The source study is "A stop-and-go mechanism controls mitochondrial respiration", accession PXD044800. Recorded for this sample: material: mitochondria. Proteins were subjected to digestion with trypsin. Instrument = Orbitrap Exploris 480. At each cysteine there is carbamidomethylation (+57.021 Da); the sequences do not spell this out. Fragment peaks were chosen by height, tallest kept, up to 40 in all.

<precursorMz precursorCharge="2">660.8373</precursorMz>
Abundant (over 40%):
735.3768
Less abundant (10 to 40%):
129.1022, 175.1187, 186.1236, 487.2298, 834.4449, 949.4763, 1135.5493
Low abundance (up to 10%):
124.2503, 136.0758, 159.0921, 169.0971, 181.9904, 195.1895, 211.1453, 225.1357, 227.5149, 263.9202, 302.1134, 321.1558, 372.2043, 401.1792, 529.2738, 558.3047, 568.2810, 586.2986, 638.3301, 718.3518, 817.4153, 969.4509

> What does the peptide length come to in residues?
It contains 11 residues.

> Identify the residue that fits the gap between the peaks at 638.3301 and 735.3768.
Gap 97.0467: proline (P), residue mass 97.0528.

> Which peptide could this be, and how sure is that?
GKWDVPGYKDR (very high)

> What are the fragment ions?
Y immonium at 136.0758 | W immonium at 159.0921 | b2-NH3 at 169.0971 | y1 at 175.1187 | b2 at 186.1236 | internal-WD at 302.1134 | b3 at 372.2043 | internal-WDV at 401.1792 | b4 at 487.2298 | internal-KWDV at 529.2738 | a5 at 558.3047 | y9²⁺ at 568.2810 | b5 at 586.2986 | y5 at 638.3301 | y6-NH3 at 718.3518 | y6 at 735.3768 | y7-NH3 at 817.4153 | y7 at 834.4449 | y8 at 949.4763 | y9 at 1135.5493

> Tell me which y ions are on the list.
y1, y5, y6, y7, y8 and y9.

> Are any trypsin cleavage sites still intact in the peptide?
Missed cleavage count: 2; located after K2 and K9.

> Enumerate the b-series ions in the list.
b2, b3, b4 and b5.

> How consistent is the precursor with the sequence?
Since the calculated m/z is 660.8384, the error works out to -1.7 ppm.